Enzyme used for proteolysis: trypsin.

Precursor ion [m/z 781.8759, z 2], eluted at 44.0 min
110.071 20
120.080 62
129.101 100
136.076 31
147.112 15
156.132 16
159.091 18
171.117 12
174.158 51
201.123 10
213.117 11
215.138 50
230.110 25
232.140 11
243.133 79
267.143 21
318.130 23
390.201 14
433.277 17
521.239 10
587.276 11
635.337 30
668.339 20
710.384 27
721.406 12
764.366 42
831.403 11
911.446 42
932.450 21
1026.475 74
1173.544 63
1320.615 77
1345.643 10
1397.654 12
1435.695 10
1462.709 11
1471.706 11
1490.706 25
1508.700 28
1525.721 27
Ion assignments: y1 +K 147.112, y4 +TGK 433.277, y6 +SD 635.337, y8 +FE 911.446, y9 +D 1026.475, y10 +F 1173.544, y10++ 587.276, y11 +F 1320.615, b2 +IE 243.133, b3 +F 390.201, y1-H2O 129.101, a2 215.138, imm F 120.080
Possible peptides: {"IEFFDFESDTGKK": "very strong, 99%"}
Mods: none | Chemical formula: C72H103N15O24 | Error: +4.6 ppm | Intensity explained: 55% | Backbone bonds with an ion: 7 of 12 | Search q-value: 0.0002 | Precursor neutral mass: 1561.737 Da | Stretches of unproven order: I1-E2, F6-E7, S8-D9, T10-K12